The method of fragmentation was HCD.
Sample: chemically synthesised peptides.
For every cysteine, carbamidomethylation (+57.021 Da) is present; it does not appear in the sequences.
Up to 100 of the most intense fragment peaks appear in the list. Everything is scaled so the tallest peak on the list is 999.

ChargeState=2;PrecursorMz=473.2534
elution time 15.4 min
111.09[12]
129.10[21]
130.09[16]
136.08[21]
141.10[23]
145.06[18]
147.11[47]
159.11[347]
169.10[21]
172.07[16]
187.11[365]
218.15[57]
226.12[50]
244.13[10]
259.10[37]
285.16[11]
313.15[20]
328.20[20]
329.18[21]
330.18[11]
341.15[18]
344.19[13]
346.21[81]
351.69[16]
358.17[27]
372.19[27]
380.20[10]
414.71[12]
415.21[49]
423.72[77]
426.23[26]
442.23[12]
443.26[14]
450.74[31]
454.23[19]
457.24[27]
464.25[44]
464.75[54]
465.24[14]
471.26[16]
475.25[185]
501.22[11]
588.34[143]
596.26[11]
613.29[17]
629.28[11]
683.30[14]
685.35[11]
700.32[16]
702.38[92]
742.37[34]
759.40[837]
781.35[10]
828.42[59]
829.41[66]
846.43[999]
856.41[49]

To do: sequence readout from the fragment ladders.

The precursor at m/z 473.2534, charge 2+, has a neutral mass of 944.492 Da.

With water plus a proton (19.018) as the starting point, the y ladder from the C-terminus reads:
y1 147.11: +128.09 = K
y2 218.15: +71.04 = A
y3 346.21: +128.06 = Q
y4 475.25: +129.04 = E
y5 588.34: +113.09 = L/I
y6 702.38: +114.04 = N
y7 759.40: +57.02 = G
y8 846.43: +87.03 = S
Delta mass, final y ion to intact peptide (MH+): 99.07 = V

For the b series, read from the N-terminus and start from a proton (1.007):
b2 187.11: +186.10 = a mass that would fit S + V
b3 244.13: +57.02 = G
b4 358.17: +114.04 = N
b5 471.26: +113.09 = L/I

VSGNLEQAK matches; calculated mass 944.493 Da. The mass differences alone cannot distinguish L from I.

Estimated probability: 99%
Assignments:
  129.10 y1-H2O
  130.09 y1-NH3
  145.06 int. SG
  147.11 y1
  159.11 a2
  169.10 b2-H2O
  172.07 int. GN
  187.11 b2
  218.15 y2
  226.12 b3-H2O
  244.13 b3
  259.10 int. SGN
  285.16 int. GNL
  328.20 y3-H2O
  329.18 y3-NH3
  330.18 a4
  341.15 b4-NH3
  346.21 y3
  351.69 y6++
  358.17 b4
  372.19 int. SGNL
  380.20 y7++
  414.71 y8-H2O++
  415.21 y8-NH3++
  423.72 y8++
  442.23 int. LEQA
  443.26 a5
  454.23 b5-NH3
  457.24 y4-H2O
  464.25 precursor-H2O++
  464.75 precursor-NH3++
  471.26 b5
  475.25 y4
  588.34 y5
  685.35 y6-NH3
  702.38 y6
  742.37 y7-NH3
  759.40 y7
  828.42 y8-H2O
  829.41 y8-NH3
  846.43 y8